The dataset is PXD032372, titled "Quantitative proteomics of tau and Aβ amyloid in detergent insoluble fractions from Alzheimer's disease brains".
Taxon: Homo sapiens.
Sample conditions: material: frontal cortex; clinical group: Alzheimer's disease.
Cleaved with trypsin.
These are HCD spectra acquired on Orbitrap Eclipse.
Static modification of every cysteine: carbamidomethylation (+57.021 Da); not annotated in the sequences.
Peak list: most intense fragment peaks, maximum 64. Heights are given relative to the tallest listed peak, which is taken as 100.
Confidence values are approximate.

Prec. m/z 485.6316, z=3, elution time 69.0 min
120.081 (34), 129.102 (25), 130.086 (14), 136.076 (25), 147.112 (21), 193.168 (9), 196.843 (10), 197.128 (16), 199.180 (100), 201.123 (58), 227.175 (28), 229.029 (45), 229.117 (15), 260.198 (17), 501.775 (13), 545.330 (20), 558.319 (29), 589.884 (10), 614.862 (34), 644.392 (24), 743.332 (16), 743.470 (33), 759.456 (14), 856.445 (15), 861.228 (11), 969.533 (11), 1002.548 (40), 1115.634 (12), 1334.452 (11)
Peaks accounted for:
147.11 y1
260.20 y2
759.46 y6
1002.55 y8
501.78 y8^2
1115.63 y9
558.32 y9^2
614.86 y10^2
227.18 b2
129.10 y1-H2O
130.09 y1-NH3
199.18 a2
Rank 1: LILINEKEELLK (confidence 99%)
Modifications: none | Chemical formula: C67H119N15O20 | Monoisotopic mass: 1453.8756 Da | Mass error: -1.8 ppm | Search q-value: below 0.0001 | Protein match: Protein KIBRA (WWC1, Q8IX03) | Location: 341-352 | Species: Homo sapiens | Measured neutral mass: 1453.873 Da